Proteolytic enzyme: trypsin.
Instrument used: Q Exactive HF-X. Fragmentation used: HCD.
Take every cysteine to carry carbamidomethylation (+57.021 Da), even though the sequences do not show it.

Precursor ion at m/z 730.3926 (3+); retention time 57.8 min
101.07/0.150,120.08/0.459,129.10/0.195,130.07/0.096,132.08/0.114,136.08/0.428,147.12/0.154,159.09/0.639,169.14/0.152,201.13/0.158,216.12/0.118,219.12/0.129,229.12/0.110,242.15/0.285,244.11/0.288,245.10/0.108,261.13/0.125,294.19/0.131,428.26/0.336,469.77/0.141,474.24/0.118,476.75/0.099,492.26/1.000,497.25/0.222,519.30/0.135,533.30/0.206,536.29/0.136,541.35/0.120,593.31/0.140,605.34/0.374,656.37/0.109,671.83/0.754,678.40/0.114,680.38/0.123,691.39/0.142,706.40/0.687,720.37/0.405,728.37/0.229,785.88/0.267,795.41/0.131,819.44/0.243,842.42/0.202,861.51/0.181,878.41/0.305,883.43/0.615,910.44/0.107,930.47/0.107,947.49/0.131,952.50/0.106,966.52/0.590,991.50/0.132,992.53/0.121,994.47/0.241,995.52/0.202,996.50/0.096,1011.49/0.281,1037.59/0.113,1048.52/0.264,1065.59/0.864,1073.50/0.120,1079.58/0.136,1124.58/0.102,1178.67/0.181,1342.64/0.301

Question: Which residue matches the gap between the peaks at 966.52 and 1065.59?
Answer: Spacing 99.07 -> valine (V), residue mass 99.07.

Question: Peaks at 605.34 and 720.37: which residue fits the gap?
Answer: A gap of 115.03 fits aspartate (D), residue mass 115.03.

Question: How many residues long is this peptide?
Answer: It contains 19 residues.

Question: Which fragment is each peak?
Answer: y(1) +K = 147.12, y(4) +PM[Oxidation]T = 492.26, y(5) +L = 605.34, y(6) +D = 720.37, y(7) +Y = 883.43, y(8) +Q = 1011.49, y(9) +I = 1124.58, b(5) = 536.29, b(6) +G = 593.31, b(7) +L = 706.40, b(9) +PY = 966.52, b(10) +V = 1065.59, b(10)²⁺ = 533.30, b(11) +I = 1178.67, y(1)-H2O = 129.10, y(4)-CH4SO = 428.26, y(4)-H2O = 474.24, y(5)-CH4SO = 541.35, y(6)-CH4SO = 656.37, y(7)-CH4SO = 819.44, y(8)-CH4SO = 947.49, y(8)-NH3 = 994.47, y(8)-H2O²⁺ = 497.25, a(7) = 678.40, a(10) = 1037.59, internal-LD-CO = 201.13, internal-LD = 229.12, internal-IQ = 242.15, internal-PY = 261.13, imm(Q) = 101.07, imm(Y) = 136.08

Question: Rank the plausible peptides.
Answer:
1. GLDIHGLPYVIQYDLPM[Oxidation]TK: 0.99

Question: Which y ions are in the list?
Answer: y1, y4, y5, y6, y7, y8 and y9.

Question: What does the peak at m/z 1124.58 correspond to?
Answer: The peak at m/z 1124.58 comes from y(9), that is, the last 9 residues (IQYDLPMTK), charge 1+.

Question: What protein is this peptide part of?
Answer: DEAD/DEAH box helicase (MX635_03800, A0AAW8RD12, Carnobacterium divergens), residues 296 to 314 (not unique: other genes encoding it, 1).

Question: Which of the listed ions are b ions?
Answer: b5, b6, b7, b9, b10 and b11.